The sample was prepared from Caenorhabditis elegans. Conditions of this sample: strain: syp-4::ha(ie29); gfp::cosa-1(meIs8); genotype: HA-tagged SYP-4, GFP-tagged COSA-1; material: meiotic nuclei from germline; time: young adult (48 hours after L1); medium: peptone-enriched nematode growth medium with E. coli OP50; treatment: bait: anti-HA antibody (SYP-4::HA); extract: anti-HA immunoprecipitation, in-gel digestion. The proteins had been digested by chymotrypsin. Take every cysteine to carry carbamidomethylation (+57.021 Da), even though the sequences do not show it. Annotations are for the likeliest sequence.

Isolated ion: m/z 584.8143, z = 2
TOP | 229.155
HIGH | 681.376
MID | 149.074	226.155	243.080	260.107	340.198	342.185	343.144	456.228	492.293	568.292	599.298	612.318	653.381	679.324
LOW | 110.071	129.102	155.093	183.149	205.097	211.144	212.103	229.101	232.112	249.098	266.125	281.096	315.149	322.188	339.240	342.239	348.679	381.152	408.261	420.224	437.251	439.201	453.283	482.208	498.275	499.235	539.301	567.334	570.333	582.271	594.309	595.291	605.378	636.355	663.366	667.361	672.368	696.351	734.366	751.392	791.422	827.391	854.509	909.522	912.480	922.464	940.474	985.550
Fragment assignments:
211.144 → y2-H2O
212.103 → internal NP
226.155 → internal PK
229.101 → internal PM
229.155 → y2
232.112 → a2
243.080 → b2-NH3
260.107 → b2
340.198 → internal PKN
342.185 → internal PML
342.239 → y3
343.144 → internal NPM
348.679 → b6^2+
437.251 → internal PKNP
456.228 → internal NPML
568.292 → internal PKNPM
570.333 → y5
582.271 → b5-NH3
599.298 → b5
679.324 → b6-NH3
681.376 → internal PKNPML
696.351 → b6
827.391 → b7
909.522 → y8
912.480 → a8
922.464 → b8-H2O
940.474 → b8
Matches:
1. MQPKNPMLPL, probability 0.99
Chemical formula: C52H89N13O13S2; Precursor mass error: -0.3 ppm; Explained intensity: 71%; Bonds covered: 5 of 9; Neutral mass: 1167.614 Da; Cleavage: one end was not made by the enzyme; Order taken from the database: M1-Q2, P3-N5, P9-L10